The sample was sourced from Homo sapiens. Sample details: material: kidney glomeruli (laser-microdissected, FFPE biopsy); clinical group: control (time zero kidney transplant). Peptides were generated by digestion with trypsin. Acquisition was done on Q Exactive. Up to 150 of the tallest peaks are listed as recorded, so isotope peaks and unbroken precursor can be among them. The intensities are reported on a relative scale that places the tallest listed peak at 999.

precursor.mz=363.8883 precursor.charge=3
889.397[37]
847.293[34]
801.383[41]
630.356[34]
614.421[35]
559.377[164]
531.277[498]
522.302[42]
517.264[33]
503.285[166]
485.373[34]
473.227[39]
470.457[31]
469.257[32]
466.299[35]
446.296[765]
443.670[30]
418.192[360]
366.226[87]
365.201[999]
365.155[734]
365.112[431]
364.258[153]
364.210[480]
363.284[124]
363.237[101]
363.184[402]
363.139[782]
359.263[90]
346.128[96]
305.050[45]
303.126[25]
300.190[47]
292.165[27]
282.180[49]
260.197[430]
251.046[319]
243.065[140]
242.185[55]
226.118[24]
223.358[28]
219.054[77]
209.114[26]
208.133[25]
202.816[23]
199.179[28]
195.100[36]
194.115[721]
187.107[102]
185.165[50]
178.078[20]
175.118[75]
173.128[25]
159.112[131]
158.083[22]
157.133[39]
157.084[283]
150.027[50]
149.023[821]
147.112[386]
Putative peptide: KSSDILSVLK
Match probability: 99%
PTMs: none
Chemical formula: C48H88N12O16
Calculated monoisotopic mass: 1088.6441 Da
Precursor mass error: -1.0 ppm
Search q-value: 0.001
Protein match: Ras GTPase-activating-like protein IQGAP2 (IQGAP2, Q13576)
Organism: Homo sapiens
Measured neutral mass: 1088.643 Da
Order not shown by the fragments: K1-D4
Peak annotations:
- y1 +K, 147.112
- y2 +L, 260.197
- y3 +V, 359.263
- y4 +S, 446.296
- y5 +L, 559.377
- b4, 418.192
- b5 +I, 531.277
- y2-H2O, 242.185
- internal LSV-H2O, 282.180
- internal LSV, 300.190